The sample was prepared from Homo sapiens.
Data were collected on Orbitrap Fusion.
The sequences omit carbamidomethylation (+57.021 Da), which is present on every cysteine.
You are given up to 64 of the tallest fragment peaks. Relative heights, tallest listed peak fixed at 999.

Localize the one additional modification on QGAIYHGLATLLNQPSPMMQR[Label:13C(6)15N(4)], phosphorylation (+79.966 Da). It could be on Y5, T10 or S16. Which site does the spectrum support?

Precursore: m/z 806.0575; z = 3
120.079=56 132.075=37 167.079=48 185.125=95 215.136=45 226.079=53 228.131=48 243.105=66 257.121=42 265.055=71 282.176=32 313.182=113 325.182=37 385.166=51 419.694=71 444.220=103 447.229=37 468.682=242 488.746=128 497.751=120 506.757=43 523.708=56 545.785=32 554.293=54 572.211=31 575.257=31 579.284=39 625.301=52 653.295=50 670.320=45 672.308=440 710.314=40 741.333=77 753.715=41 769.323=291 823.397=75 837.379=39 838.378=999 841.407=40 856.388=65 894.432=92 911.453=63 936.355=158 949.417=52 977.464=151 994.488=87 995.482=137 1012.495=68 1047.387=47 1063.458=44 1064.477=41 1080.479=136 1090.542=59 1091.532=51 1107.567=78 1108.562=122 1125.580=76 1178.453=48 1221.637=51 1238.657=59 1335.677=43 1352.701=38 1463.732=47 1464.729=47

Placement on S16 fits y7++ at 468.682, y7 at 936.355 and b11 at 1125.580; placement on T10 does not. Take y7++ at 468.682, y7 at 936.355 and b11 at 1125.580: this evidence fits S16 and not Y5. S16 bears the modification, and the peptide is QGAIYHGLATLLNQPS[Phospho]PMMQR[Label:13C(6)15N(4)].

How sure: 99%
Labelled peaks: y1 = 185.125; internal TL = 215.136; internal LN = 228.131; internal NQ = 243.105; b3 = 257.121; internal PS[Phospho] = 265.055; y2 = 313.182; y7-H3PO4++ = 419.694; y3 = 444.220; b9-H2O++ = 447.229; y7++ = 468.682; b10-H2O++ = 497.751; b10++ = 506.757; y8-H2O++ = 523.708; b11-H2O++ = 554.293; y4 = 575.257; b6-NH3 = 653.295; b6 = 670.320; y5 = 672.308; b7-NH3 = 710.314; y6-H3PO4 = 741.333; b8-NH3 = 823.397; y7-H3PO4 = 838.378; b9-NH3 = 894.432; b9 = 911.453; y7 = 936.355; b10-H2O = 994.488; b10-NH3 = 995.482; b10 = 1012.495; y8-NH3 = 1047.387; y9-H3PO4 = 1080.479; b11-H2O = 1107.567; b11-NH3 = 1108.562; b11 = 1125.580; y9 = 1178.453; b12-NH3 = 1221.637; b12 = 1238.657; b13-NH3 = 1335.677; b13 = 1352.701; b14-NH3 = 1463.732; b14-NH3 isotope = 1464.729